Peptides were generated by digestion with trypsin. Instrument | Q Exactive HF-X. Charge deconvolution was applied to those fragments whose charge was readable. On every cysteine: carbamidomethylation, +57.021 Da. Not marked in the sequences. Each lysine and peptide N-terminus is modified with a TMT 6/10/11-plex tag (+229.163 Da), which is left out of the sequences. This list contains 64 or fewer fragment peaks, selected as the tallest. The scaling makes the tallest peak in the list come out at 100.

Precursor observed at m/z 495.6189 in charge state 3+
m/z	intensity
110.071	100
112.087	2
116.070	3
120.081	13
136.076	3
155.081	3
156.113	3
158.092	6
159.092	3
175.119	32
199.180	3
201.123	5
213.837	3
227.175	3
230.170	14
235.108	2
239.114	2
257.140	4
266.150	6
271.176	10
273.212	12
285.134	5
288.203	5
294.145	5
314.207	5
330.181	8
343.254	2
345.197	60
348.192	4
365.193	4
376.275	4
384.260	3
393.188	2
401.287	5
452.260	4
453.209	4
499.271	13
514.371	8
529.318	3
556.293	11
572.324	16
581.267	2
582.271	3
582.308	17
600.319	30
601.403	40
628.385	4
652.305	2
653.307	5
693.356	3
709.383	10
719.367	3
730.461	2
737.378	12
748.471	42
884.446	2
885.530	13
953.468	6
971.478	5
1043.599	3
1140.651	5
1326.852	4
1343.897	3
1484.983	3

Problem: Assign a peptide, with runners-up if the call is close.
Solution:
#1 DPGTHFSLILR (confidence 99%)

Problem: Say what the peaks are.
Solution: 110.071 [immonium H], 345.197 [b1+], 748.471 [y6+], 601.403 [y5+], 175.119 [y1+], 600.319 [b4+], 582.308 [b4-H2O+], 572.324 [a4+], 230.170 [tag ion], 885.530 [y7+], 499.271 [b3+], 120.081 [immonium F], 737.378 [b5+], 271.176 [y2-NH3+], 709.383 [a5+], 330.181 [int FSL-H2O], 514.371 [y4+], 953.468 [b7-H2O+], 158.092 [y1-NH3+], 1140.651 [y10+], 201.123 [int SL], 401.287 [y3+], 314.207 [int SLI], 285.134 [int HF], 288.203 [y2+], 971.478 [b7+], 257.140 [int HF-CO], 348.192 [int FSL], 155.081 [int PG], 227.175 [int LI], 199.180 [int LI-CO], 384.260 [y3-NH3+], 1043.599 [y9+], 719.367 [b5-H2O+], 884.446 [b6+], 239.114 [int TH], 393.188 [int PGTH], 112.087 [immonium R-NH3], 730.461 [y6-H2O+], 235.108 [int FS]

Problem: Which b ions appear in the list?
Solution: b1, b3, b4, b5, b6 and b7.

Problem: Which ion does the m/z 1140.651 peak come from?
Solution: m/z: 1140.651 | Ion: y10+ | Description: the last 10 residues (PGTHFSLILR), charge 1+